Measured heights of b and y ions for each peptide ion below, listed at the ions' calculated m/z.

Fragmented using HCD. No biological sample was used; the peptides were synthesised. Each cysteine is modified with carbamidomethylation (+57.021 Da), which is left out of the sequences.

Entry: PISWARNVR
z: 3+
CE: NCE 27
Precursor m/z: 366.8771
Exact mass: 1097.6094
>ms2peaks
175.12 / 6 [y1]
211.14 / 2 [b2]
272.67 / 1 [y4++]
274.19 / 1 [y2]
298.18 / 1 [b3]
308.19 / 1 [y5++]
356.20 / 1 [b6++]
388.23 / 2 [y3]
401.23 / 4 [y6++]
413.22 / 1 [b7++]
444.74 / 100 [y7++]
462.76 / 1 [b8++]
484.26 / 1 [b4]
501.29 / 83 [y8++]
544.33 / 1 [y4]
801.45 / 1 [y6]
825.44 / 1 [b7]
888.48 / 1 [y7]

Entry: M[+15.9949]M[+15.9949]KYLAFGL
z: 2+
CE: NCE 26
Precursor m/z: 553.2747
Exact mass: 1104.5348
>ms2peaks
132.10 / 36 [y1]
189.12 / 100 [y2]
295.08 / 11 [b2]
336.19 / 45 [y3]
385.68 / 11 [b6++]
407.23 / 12 [y4]
459.22 / 26 [b7++]
487.73 / 20 [b8++]
586.24 / 7 [b4]
699.32 / 20 [b5]
770.36 / 75 [b6]
811.47 / 11 [y7]
917.43 / 61 [b7]
958.51 / 6 [y8]
974.45 / 23 [b8]

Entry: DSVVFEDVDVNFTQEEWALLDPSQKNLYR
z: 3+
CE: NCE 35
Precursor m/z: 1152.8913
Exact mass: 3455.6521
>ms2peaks
175.12 / 8 [y1]
203.07 / 10 [b2]
302.13 / 40 [b3]
338.18 / 4 [y2]
401.20 / 18 [b4]
451.27 / 3 [y3]
503.28 / 3 [y8++]
548.27 / 2 [b5]
565.31 / 5 [y4]
617.33 / 2 [y10++]
677.31 / 3 [b6]
693.40 / 4 [y5]
891.41 / 2 [b8]
931.48 / 2 [y15++]
1005.55 / 100 [y8]
1046.03 / 3 [y17++]
1120.57 / 21 [y9]
1176.58 / 4 [y19++]
1226.12 / 3 [y20++]
1233.66 / 11 [y10]
1346.74 / 12 [y11]
1417.78 / 11 [y12]
1603.86 / 8 [y13]
1861.94 / 3 [y15]